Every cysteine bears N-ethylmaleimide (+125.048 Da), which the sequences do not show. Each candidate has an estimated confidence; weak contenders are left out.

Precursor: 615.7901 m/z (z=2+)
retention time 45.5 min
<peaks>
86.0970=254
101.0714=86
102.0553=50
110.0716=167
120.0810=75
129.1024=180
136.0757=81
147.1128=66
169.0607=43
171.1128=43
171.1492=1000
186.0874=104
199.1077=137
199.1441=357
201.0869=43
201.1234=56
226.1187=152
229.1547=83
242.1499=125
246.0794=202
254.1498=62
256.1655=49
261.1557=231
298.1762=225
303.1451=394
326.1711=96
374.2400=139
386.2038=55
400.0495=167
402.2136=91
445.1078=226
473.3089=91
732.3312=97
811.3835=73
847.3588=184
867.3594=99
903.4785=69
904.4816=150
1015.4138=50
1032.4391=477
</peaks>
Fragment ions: 171.1492 -> a2; 1032.4391 -> y9; 303.1451 -> y2; 199.1441 -> b2; 847.3588 -> y7; 110.0716 -> imm H; 186.0874 -> internal GQ; 732.3312 -> y6; 402.2136 -> y3; 101.0714 -> imm Q; 120.0810 -> imm F; 102.0553 -> imm E; 1015.4138 -> y9-17; 256.1655 -> b3
Top hit: VVGQDSNEVHF (0.99)
Chemical formula: C53H79N15O19; Monoisotopic mass: 1229.5677 Da; Error: -1.6 ppm; Cleavages seen: 6 of 10; Measured neutral mass: 1229.566 Da; Cleavage: one end was not made by the enzyme

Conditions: The sample was taken from Caenorhabditis elegans. The sample: material: whole worms; genotype: wild type; time: day 5 of adulthood; extract: diGly (K-ε-GG) peptide enrichment; treatment: vector RNAi (control). Peptides were generated by digestion with trypsin. Mass spectrometer: Q Exactive HF. Fragmentation method: HCD.